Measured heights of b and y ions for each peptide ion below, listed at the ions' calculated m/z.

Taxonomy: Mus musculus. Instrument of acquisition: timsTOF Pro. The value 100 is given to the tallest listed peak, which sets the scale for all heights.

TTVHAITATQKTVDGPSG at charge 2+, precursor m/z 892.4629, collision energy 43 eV
317.146  28 <y4>, 432.173  100 <y5>, 439.230  55 <b4>, 510.267  58 <b5>, 531.241  35 <y6>, 623.351  56 <b6>
632.289  39 <y7>, 724.399  56 <b7>, 760.384  10 <y8>, 795.436  52 <b8>, 896.484  79 <b9>, 989.490  36 <y10>
1024.542  13 <b10>, 1060.527  27 <y11>

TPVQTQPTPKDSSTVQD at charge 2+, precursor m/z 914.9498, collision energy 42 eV
361.172  72 <y3>, 426.235  100 <b4>, 462.219  55 <y4>, 527.282  70 <b5>, 549.251  60 <y5>, 655.341  79 <b6>
752.394  40 <b7>, 853.441  60 <b8>, 976.458  38 <y9>

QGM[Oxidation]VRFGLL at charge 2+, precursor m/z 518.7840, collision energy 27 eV
432.191  68 <b4>, 449.276  74 <y4>, 588.292  88 <b5>, 605.377  66 <y5>, 704.445  86 <y6>, 792.382  40 <b7>
851.481  42 <y7>, 905.466  86 <b8>, 908.502  100 <y8>

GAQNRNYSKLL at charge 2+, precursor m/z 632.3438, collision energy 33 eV
371.167  36 <b4>, 373.281  28 <y3>, 460.313  27 <y4>, 527.268  55 <b5>, 641.311  17 <b6>, 804.375  64 <b7>
891.407  100 <b8>, 893.520  21 <y7>, 1007.563  31 <y8>, 1019.502  14 <b9>

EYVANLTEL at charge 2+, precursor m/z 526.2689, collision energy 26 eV
362.192  54 <y3>, 392.182  68 <b3>, 463.219  37 <b4>, 475.276  53 <y4>, 577.262  94 <b5>, 589.319  90 <y5>
660.356  38 <y6>, 690.346  100 <b6>, 759.425  24 <y7>, 791.393  55 <b7>

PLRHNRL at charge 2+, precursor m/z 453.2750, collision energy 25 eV
367.245  35 <b3>, 402.246  49 <y3>, 504.304  49 <b4>, 539.305  100 <y4>, 618.347  40 <b5>, 695.406  44 <y5>
774.448  14 <b6>, 808.490  30 <y6>

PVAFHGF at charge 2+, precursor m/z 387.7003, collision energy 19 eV
360.167  30 <y3>, 415.234  12 <b4>, 507.235  41 <y4>, 552.293  26 <b5>, 578.272  45 <y5>, 677.341  100 <y6>

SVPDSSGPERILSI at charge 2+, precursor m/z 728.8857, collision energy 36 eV
332.218  58 <y3>, 445.302  70 <y4>, 573.251  86 <b6>, 601.403  25 <y5>, 630.273  82 <b7>, 827.499  100 <y7>
884.520  65 <y8>, 971.552  61 <y9>, 1058.584  11 <y10>

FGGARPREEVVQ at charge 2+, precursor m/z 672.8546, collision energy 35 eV
333.156  79 <b4>, 345.213  81 <y3>, 474.256  8 <y4>, 489.257  100 <b5>, 586.310  80 <b6>, 742.411  44 <b7>
759.400  8 <y6>, 856.452  58 <y7>, 1000.496  46 <b9>, 1083.591  32 <y9>, 1099.564  8 <b10>

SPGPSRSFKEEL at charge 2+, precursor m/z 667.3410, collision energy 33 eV
390.187  100 <y3>, 518.282  78 <y4>, 582.299  44 <b6>, 669.331  80 <b7>, 816.400  83 <b8>, 908.484  69 <y7>
944.495  44 <b9>, 995.516  78 <y8>, 1073.537  36 <b10>, 1092.568  38 <y9>

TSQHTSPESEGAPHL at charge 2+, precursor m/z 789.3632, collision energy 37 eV
366.214  51 <y3>, 454.204  38 <b4>, 494.272  53 <y5>, 555.252  71 <b5>, 623.315  50 <y6>, 642.284  100 <b6>
710.347  36 <y7>, 868.380  9 <b8>, 936.442  43 <y9>, 955.412  25 <b9>, 1023.474  38 <y10>

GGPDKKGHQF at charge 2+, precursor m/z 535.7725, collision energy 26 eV
327.130  77 <b4>, 431.204  45 <y3>, 455.225  63 <b5>, 488.225  67 <y4>, 583.320  53 <b6>, 616.320  100 <y5>
640.341  22 <b7>, 744.415  37 <y6>, 777.400  95 <b8>, 859.442  46 <y7>, 905.459  36 <b9>, 956.495  72 <y8>

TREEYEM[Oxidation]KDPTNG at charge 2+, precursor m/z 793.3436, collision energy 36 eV
503.210  73 <y5>, 516.241  16 <b4>, 631.305  100 <y6>, 679.305  59 <b5>, 808.347  96 <b6>, 955.383  13 <b7>
1083.478  14 <b8>